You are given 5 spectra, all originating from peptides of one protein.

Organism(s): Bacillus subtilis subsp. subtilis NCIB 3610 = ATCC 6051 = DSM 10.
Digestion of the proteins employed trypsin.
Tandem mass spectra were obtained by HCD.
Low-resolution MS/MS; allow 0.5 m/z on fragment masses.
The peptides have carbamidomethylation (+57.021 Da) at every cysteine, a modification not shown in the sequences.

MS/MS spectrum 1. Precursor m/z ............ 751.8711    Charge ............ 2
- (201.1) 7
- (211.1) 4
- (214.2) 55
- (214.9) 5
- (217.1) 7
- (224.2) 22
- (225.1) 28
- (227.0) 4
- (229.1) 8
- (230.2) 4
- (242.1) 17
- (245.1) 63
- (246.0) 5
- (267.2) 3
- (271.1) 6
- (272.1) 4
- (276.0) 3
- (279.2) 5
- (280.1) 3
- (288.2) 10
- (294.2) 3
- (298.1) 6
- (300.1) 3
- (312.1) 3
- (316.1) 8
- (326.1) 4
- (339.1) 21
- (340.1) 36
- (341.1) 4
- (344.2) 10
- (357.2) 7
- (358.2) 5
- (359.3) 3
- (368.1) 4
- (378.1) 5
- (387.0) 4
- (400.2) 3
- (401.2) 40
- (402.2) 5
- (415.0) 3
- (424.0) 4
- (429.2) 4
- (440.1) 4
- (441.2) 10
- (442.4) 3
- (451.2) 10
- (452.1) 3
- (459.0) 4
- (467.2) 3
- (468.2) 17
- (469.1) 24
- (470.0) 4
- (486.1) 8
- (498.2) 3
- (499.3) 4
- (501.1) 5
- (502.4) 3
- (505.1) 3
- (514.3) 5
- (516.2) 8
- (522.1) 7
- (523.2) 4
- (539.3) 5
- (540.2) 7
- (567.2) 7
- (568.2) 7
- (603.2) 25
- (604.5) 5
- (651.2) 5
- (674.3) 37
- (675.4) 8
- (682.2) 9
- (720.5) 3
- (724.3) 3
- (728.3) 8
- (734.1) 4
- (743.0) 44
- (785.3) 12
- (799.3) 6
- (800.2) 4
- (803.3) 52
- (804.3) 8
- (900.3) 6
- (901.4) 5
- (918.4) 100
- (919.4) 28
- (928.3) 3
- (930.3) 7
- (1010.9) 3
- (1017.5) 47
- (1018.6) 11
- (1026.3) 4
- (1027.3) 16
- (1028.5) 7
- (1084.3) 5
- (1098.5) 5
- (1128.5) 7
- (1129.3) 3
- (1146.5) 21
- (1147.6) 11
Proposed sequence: QLDEVDEASDIIR
Confidence: 99%
Could also be: nothing close
Fragment ions: 288.2 (y2) | 401.2 (y3) | 516.2 (y4) | 603.2 (y5) | 674.3 (y6) | 803.3 (y7) | 918.4 (y8) | 1017.5 (y9) | 1146.5 (y10) | 242.1 (b2) | 357.2 (b3) | 486.1 (b4) | 900.3 (b8) | 271.1 (y2-NH3) | 499.3 (y4-NH3) | 785.3 (y7-H2O) | 1128.5 (y10-H2O) | 224.2 (b2-H2O) | 225.1 (b2-NH3) | 339.1 (b3-H2O) | 340.1 (b3-NH3) | 468.2 (b4-H2O) | 469.1 (b4-NH3) | 567.2 (b5-H2O) | 568.2 (b5-NH3) | 682.2 (b6-H2O) | 1084.3 (b10-H2O) | 214.2 (a2) | 743.0 (precursor-H2O(2+)) | 470.0 (b4-NH3 13C) | 675.4 (y6 13C) | 804.3 (y7 13C) | 919.4 (y8 13C) | 1018.6 (y9 13C) | 1147.6 (y10 13C)

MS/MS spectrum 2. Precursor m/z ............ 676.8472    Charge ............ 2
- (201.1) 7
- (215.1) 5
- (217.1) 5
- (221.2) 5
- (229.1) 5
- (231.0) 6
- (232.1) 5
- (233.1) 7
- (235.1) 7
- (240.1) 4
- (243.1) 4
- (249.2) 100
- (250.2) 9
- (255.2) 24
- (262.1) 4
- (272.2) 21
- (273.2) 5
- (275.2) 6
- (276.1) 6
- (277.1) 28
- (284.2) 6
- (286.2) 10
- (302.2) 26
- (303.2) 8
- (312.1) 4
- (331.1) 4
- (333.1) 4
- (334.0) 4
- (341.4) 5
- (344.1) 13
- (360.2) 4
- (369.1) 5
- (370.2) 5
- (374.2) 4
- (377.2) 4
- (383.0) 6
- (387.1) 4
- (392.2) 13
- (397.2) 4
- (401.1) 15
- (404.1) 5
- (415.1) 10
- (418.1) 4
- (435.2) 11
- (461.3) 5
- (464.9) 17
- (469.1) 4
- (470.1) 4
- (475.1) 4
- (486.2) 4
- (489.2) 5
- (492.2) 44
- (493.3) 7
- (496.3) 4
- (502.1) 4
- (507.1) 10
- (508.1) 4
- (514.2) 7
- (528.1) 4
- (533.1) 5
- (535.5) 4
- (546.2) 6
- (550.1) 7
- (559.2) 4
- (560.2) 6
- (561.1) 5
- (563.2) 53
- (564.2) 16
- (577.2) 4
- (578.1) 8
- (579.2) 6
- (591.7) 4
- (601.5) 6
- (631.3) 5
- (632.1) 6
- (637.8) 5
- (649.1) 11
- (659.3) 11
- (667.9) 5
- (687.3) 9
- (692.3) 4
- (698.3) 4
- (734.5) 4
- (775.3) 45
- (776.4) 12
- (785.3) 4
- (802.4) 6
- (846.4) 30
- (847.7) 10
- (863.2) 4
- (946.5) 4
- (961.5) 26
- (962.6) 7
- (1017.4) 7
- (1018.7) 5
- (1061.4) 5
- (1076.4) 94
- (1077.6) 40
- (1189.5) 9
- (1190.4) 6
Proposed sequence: YLDDAVLAGYPR
Confidence: 99%
Could also be: nothing close
Fragment ions: 272.2 (y2) | 435.2 (y3) | 492.2 (y4) | 563.2 (y5) | 775.3 (y7) | 846.4 (y8) | 961.5 (y9) | 1076.4 (y10) | 1189.5 (y11) | 277.1 (b2) | 392.2 (b3) | 507.1 (b4) | 578.1 (b5) | 255.2 (y2-NH3) | 374.2 (b3-H2O) | 489.2 (b4-H2O) | 560.2 (b5-H2O) | 249.2 (a2) | 550.1 (a5) | 659.3 (b6-H2O or y6-NH3) | 493.3 (y4 13C) | 508.1 (b4 13C) | 564.2 (y5 13C) | 776.4 (y7 13C) | 962.6 (y9 13C) | 1077.6 (y10 13C) | 1190.4 (y11 13C)

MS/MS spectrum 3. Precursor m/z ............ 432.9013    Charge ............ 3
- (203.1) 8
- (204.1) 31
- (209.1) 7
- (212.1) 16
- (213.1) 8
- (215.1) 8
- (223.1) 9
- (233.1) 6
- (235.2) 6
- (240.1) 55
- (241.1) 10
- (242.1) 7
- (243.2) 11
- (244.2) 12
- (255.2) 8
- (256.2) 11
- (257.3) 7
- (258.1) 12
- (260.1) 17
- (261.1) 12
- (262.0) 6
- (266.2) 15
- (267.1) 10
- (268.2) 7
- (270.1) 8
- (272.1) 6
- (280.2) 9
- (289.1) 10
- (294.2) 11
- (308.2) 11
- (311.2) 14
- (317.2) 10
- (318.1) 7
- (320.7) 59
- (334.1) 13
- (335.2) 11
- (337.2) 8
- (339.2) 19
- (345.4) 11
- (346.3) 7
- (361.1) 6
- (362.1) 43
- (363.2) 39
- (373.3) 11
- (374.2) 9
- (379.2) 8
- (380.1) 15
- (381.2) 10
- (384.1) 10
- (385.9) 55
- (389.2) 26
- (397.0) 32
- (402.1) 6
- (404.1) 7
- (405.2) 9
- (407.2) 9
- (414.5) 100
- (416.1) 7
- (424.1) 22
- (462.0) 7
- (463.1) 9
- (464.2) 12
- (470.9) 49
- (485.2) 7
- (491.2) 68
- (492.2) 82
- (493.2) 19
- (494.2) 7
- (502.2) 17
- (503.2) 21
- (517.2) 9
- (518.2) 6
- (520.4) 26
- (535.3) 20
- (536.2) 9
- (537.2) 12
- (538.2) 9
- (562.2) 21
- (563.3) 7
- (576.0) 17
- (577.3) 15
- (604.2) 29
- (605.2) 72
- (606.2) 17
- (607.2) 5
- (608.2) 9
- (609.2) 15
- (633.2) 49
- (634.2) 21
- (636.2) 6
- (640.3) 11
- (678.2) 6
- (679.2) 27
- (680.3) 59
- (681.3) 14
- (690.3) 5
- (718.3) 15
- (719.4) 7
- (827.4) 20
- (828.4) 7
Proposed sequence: EQVIGHAASSLGK
Confidence: 99%
Could also be: nothing close
Fragment ions: 204.1 (y2) | 404.1 (y4) | 491.2 (y5) | 562.2 (y6) | 633.2 (y7) | 385.9 (y8(2+)) | 827.4 (y9) | 414.5 (y9(2+)) | 470.9 (y10(2+)) | 520.4 (y11(2+)) | 317.2 (y7(2+) or y3) | 563.3 (y6 13C) | 634.2 (y7 13C) | 828.4 (y9 13C)

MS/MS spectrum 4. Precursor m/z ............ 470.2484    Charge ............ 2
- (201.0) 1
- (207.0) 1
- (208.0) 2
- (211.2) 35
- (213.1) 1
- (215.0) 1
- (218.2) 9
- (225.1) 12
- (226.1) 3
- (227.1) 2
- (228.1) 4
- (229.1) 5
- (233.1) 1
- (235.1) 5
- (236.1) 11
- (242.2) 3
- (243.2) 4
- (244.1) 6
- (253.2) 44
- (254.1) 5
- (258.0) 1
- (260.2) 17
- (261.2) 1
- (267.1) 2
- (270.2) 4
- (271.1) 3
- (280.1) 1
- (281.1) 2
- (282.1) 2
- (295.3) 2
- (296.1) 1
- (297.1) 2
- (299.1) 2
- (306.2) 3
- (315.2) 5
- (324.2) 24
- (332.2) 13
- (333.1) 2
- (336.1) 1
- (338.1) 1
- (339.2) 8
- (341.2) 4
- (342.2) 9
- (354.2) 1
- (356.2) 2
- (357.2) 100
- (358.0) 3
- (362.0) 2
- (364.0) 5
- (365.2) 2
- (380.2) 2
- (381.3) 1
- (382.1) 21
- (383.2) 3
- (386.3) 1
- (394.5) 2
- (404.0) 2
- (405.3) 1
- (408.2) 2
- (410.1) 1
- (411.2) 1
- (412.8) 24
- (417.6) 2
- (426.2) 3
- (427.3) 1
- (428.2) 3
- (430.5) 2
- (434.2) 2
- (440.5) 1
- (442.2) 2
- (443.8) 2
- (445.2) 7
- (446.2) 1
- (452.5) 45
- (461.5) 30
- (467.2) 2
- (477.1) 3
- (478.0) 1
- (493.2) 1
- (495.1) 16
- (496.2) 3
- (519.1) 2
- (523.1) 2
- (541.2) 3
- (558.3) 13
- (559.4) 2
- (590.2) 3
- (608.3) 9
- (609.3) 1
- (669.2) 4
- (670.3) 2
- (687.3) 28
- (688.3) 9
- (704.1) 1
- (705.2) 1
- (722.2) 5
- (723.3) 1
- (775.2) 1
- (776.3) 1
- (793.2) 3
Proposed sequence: DHELINAK
Confidence: 99%
Could also be: nothing close
Fragment ions: 218.2 (y2) | 332.2 (y3) | 445.2 (y4) | 558.3 (y5) | 687.3 (y6) | 412.8 (y7(2+)) | 253.2 (b2) | 382.1 (b3) | 495.1 (b4) | 608.3 (b5) | 722.2 (b6) | 315.2 (y3-NH3) | 428.2 (y4-NH3) | 235.1 (b2-H2O) | 364.0 (b3-H2O) | 477.1 (b4-H2O) | 590.2 (b5-H2O) | 225.1 (a2) | 467.2 (a4) | 461.5 (precursor-H2O(2+)) | 365.2 (b3-H2O 13C) | 383.2 (b3 13C) | 446.2 (y4 13C) | 496.2 (b4 13C) | 559.4 (y5 13C) | 609.3 (b5 13C) | 688.3 (y6 13C) | 723.3 (b6 13C)

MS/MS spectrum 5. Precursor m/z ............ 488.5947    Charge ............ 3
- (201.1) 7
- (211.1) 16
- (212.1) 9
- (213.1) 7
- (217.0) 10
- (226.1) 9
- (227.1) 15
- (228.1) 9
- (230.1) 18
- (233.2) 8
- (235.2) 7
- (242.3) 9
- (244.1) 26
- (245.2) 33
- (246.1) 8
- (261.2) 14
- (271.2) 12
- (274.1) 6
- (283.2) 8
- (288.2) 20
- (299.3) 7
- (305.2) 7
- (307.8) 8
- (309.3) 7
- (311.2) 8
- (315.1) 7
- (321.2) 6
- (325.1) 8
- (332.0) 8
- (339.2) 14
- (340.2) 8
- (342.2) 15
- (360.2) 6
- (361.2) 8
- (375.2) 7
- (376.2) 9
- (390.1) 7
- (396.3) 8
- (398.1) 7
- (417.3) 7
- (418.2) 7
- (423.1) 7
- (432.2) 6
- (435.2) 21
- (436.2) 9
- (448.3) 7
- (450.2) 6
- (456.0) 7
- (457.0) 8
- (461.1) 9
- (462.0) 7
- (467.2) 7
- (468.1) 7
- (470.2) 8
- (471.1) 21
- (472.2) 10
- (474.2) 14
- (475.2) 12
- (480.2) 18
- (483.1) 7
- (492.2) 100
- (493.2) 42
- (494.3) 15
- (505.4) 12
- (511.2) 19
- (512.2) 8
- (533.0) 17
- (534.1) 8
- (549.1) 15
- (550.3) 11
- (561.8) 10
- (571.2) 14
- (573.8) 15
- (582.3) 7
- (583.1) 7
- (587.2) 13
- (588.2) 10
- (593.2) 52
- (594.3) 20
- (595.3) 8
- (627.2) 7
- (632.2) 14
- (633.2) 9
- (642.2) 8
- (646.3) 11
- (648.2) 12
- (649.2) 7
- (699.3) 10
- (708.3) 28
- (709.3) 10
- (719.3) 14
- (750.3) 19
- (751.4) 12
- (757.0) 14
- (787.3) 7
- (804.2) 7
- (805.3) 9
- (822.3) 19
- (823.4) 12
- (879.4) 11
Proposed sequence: ATKPIMNDTGFIR
Confidence: 99%
Could also be: nothing close
Fragment ions: 288.2 (y2) | 435.2 (y3) | 492.2 (y4) | 593.2 (y5) | 708.3 (y6) | 822.3 (y7) | 582.3 (y10(2+)) | 646.3 (y11(2+)) | 398.1 (b4) | 511.2 (b5) | 642.2 (b6) | 418.2 (y3-NH3) | 493.2 (y4 13C) | 512.2 (b5 13C) | 594.3 (y5 13C) | 709.3 (y6 13C) | 823.4 (y7 13C)

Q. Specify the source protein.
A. Putative endonuclease MutS2 (mutSB, P94545).

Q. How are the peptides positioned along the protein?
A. EQVIGHAASSLGK (16-28), QLDEVDEASDIIR (46-58), ATKPIMNDTGFIR (291-303), DHELINAK (606-613), YLDDAVLAGYPR (727-738).

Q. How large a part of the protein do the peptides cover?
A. Coverage 8% (59/785 residues).